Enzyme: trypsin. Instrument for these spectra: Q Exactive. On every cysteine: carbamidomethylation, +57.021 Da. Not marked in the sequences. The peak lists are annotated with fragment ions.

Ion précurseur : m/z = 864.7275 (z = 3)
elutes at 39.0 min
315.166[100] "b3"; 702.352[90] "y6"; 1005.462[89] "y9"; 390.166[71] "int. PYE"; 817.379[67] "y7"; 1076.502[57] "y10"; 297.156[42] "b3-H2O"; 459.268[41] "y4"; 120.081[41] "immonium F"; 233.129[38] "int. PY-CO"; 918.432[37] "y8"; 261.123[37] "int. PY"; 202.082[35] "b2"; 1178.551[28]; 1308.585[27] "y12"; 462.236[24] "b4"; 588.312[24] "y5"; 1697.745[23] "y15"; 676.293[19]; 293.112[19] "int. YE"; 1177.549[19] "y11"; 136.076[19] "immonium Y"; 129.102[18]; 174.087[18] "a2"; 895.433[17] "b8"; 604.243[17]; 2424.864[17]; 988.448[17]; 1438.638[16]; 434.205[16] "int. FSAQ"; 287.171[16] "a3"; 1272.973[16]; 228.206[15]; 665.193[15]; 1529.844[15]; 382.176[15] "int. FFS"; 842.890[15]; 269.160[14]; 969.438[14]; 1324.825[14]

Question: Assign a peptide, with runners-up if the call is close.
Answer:
* NSLFFSAQPYEMTASTN(+0.98)NEGNLR, 98%

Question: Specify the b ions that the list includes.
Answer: b2, b3, b4 and b8.

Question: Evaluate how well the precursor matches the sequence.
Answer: Theoretical m/z = 864.7272, thus error = +0.3 ppm.